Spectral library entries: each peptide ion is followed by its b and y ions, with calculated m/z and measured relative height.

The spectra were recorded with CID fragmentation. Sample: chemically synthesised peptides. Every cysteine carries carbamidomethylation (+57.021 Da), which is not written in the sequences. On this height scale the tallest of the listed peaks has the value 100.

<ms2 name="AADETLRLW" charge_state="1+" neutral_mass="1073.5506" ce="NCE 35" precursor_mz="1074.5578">
<mz_array>474.282 488.199 587.366 601.283 688.414 757.384 817.457 870.468 932.484</mz_array>
<intensity_array>2 2 4 3 23 37 100 16 8</intensity_array>
<annotation>"y3+" "b5+" "y4+" "b6+" "y5+" "b7+" "y6+" "b8+" "y7+"</annotation>
</ms2>

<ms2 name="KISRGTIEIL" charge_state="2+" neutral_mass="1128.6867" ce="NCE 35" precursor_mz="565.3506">
<mz_array>245.186 374.229 378.740 443.261 485.319 487.313 499.803 542.341 643.389 645.382 756.473 885.515 888.515 998.599 1001.599</mz_array>
<intensity_array>4 2 3 26 35 5 100 7 2 1 8 18 8 4 6</intensity_array>
<annotation>"y2+" "y3+" "b7++" "b8++" "b4+" "y4+" "b9++" "b5+" "b6+" "y6+" "b7+" "b8+" "y8+" "b9+" "y9+"</annotation>
</ms2>

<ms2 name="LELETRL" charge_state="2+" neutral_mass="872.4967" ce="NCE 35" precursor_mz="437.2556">
<mz_array>243.134 288.203 316.192 356.218 371.708 380.714 389.251 485.261 518.293 631.377 742.409 760.420</mz_array>
<intensity_array>53 2 4 8 15 2 11 4 20 100 5 5</intensity_array>
<annotation>"b2+" "y2+" "y5++" "b3+" "b6++" "y6++" "y3+" "b4+" "y4+" "y5+" "b6+" "y6+"</annotation>
</ms2>

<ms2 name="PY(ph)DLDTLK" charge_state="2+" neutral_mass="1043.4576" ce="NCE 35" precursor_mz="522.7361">
<mz_array>260.197 341.090 352.695 361.245 456.117 474.210 476.271 569.201 589.356 684.228 704.383 785.275 898.359 947.412</mz_array>
<intensity_array>6 11 1 61 24 1 4 11 12 100 12 10 9 8</intensity_array>
<annotation>"y2+" "b2+" "y6++" "y3+" "b3+" "y7++" "y4+" "b4+" "y5+" "b5+" "y6+" "b6+" "b7+" "y7+"</annotation>
</ms2>

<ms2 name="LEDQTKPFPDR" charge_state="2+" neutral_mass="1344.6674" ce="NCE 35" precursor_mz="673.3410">
<mz_array>243.134 290.146 358.161 380.211 387.199 486.219 534.267 552.278 586.285 587.267 616.799 631.320 715.362 759.415 812.415 860.462 959.483 988.521 1056.536 1103.548 1171.563</mz_array>
<intensity_array>4 1 6 3 29 74 7 4 5 5 21 100 24 3 2 95 21 3 1 1 25</intensity_array>
<annotation>"b2+" "y2+" "b3+" "y6++" "y3+" "b4+" "y4+" "y9++" "b10++" "b5+" "y10++" "y5+" "b6+" "y6+" "b7+" "y7+" "b8+" "y8+" "b9+" "y9+" "b10+"</annotation>
</ms2>

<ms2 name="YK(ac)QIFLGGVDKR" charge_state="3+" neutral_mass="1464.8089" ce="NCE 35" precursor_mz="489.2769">
<mz_array>152.111 175.119 259.158 288.163 303.214 316.180 334.176 361.697 372.722 418.241 446.750 462.235 475.261 502.798 517.309 524.795 566.827 574.331 575.319 582.308 631.352 651.880 722.387 744.436 835.471 891.505 892.493 949.514 1163.609</mz_array>
<intensity_array>6 6 3 8 60 29 45 6 20 17 22 13 6 23 4 4 100 17 38 2 75 60 43 19 10 6 6 6 5</intensity_array>
<annotation>"y2++" "y1+" "y4++" "b4++" "y2+" "y6++" "b2+" "b5++" "y7++" "y3+" "b7++" "b3+" "b8++" "y9++" "y4+" "b9++" "y10++" "y5+" "b4+" "b10++" "y6+" "y11++" "b5+" "y7+" "b6+" "y8+" "b7+" "b8+" "b10+"</annotation>
</ms2>